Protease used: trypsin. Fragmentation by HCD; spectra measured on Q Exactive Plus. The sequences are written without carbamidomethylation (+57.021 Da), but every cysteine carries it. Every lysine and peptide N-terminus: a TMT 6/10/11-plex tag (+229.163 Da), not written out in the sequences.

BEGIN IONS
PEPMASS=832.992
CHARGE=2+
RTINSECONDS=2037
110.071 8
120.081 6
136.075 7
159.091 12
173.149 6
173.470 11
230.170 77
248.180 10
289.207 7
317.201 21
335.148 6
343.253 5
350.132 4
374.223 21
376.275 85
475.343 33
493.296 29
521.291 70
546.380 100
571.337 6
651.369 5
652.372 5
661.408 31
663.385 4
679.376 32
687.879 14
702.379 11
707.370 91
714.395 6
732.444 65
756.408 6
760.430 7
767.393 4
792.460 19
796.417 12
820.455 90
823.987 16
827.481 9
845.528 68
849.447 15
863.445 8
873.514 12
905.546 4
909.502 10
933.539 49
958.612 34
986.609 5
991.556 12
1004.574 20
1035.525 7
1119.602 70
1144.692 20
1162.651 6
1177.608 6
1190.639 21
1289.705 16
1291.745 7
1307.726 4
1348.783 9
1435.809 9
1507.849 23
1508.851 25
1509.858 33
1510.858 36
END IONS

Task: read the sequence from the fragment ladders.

Neutral precursor mass: 1663.969 Da, from m/z 832.992 at charge 2+.

y ions: C-terminus first, starting mass water plus a proton (19.018):
y1 376.275: +357.257 = K(+229.16)
y2 475.343: +99.068 = V
y3 546.380: +71.037 = A
y4 661.408: +115.028 = D
y5 732.444: +71.036 = A
y6 845.528: +113.084 = L/I
y7 958.612: +113.084 = L/I
y8 1144.692: +186.080 = W
y10 1348.783: +204.091 = maybe F + G; order not shown
Delta mass, final y ion to intact peptide (MH+): 316.19 = S with the terminal +229.16

b ions, from the N-terminus, starting at a proton (1.007):
b1 317.201: +316.194 = S with the terminal +229.16
b2 374.223: +57.022 = G
b3 521.291: +147.068 = F
b4 707.370: +186.079 = W
b5 820.455: +113.085 = L/I
b6 933.539: +113.084 = L/I
b7 1004.574: +71.035 = A
b8 1119.602: +115.028 = D
b9 1190.639: +71.037 = A
b10 1289.705: +99.066 = V
How far from the last b ion to MH+ minus water? 357.26 = K(+229.16)

Peptide: SGFWIIADAVK | calculated mass: 1663.970 Da. Note that the steps do not separate L from I.

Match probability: 0.99
Peak assignments:
- F immonium, 120.08
- W immonium, 159.09
- whole tag, 230.17
- a1, 289.21
- b1, 317.20
- b2, 374.22
- y1, 376.28
- y2, 475.34
- a3, 493.30
- b3, 521.29
- y3, 546.38
- y4, 661.41
- a4, 679.38
- b4, 707.37
- y5, 732.44
- a5, 792.46
- b5, 820.46
- parent-H2O^2, 823.99
- y6, 845.53
- a6, 905.55
- b6, 933.54
- y7, 958.61
- b7, 1004.57
- b8, 1119.60
- y8, 1144.69
- a9, 1162.65
- b9, 1190.64
- b10, 1289.71
- y10, 1348.78